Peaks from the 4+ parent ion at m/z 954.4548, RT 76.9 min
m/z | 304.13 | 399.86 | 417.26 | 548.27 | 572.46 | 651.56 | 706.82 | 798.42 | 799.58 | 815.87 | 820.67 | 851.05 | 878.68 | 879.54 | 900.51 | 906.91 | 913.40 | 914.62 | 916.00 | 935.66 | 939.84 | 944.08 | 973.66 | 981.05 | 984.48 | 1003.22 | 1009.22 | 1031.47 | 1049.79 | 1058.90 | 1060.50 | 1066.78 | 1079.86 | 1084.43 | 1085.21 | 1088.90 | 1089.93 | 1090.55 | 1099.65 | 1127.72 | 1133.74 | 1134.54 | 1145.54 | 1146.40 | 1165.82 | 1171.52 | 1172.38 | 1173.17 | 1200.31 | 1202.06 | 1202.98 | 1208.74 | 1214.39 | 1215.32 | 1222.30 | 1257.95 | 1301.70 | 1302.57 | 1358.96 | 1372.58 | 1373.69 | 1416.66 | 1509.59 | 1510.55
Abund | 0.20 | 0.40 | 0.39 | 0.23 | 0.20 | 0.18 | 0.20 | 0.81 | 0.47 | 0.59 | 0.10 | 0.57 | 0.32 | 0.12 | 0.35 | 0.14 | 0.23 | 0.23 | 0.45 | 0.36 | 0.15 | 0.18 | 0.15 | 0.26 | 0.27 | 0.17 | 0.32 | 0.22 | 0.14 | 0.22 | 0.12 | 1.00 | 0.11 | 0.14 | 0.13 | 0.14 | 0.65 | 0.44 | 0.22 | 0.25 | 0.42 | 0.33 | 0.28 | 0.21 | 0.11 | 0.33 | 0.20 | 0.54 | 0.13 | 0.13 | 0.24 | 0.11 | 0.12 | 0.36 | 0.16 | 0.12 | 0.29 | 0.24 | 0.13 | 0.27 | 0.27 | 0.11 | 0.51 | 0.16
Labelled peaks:
m/z 304.13: b2
m/z 399.86: y6++
m/z 417.26: b3
m/z 548.27: b4
m/z 572.46: y4
m/z 651.56: y11++
m/z 706.82: b12++
m/z 798.42: y6
m/z 799.58: y6 13C
m/z 820.67: b14++
m/z 913.40: y7
m/z 935.66: b16++
m/z 973.66: y18++
m/z 984.48: y8
m/z 1009.22: b17++
m/z 1058.90: b18++
m/z 1088.90: y20++
m/z 1089.93: y30+++
m/z 1099.65: y9
m/z 1127.72: b31+++ or y31-H2O+++
m/z 1133.74: y31+++
m/z 1145.54: y21++
m/z 1171.52: y32+++
m/z 1202.06: y22++
m/z 1222.30: b22++
m/z 1257.95: b23++
m/z 1358.96: b25++
m/z 1372.58: y12
m/z 1373.69: y12 13C
m/z 1509.59: b28++
Top candidate: [+43.0058]-LFLMAGDQKVEHLNDDFVGGNVASDDADPEHLFR
Confidence: probable, 85%
Formula: C166H248N46O56S; Share of listed intensity explained: 49%; Bonds covered: 16 of 33; Neutral mass: 3813.790 Da; Stretches of unproven order: L1-F2, A5-H12, G19-V22, S24-D25, P29-E30, H31-R34

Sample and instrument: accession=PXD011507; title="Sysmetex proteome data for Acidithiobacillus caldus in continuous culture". The sample originates from Acidithiobacillus caldus. Reference proteome of the acidophilic sulfur-oxidising bacterium Acidithiobacillus caldus grown axenically in continuous culture, part of a biomining project studying planktonic and biofilm cells of single and mixed acidophile cultures on chalcopyrite. Conditions of this sample: strain: DSM 8584; genome: GCF_000175575.2; setting: axenic continuous culture, 38 °C; medium: Mackintosh basal salt medium with 5 mM potassium tetrathionate, pH 2.0. The proteins underwent trypsin digestion. Spectra from LTQ Orbitrap Elite, fragmentation method CID. Expect fragment mass errors of up to 0.5 m/z.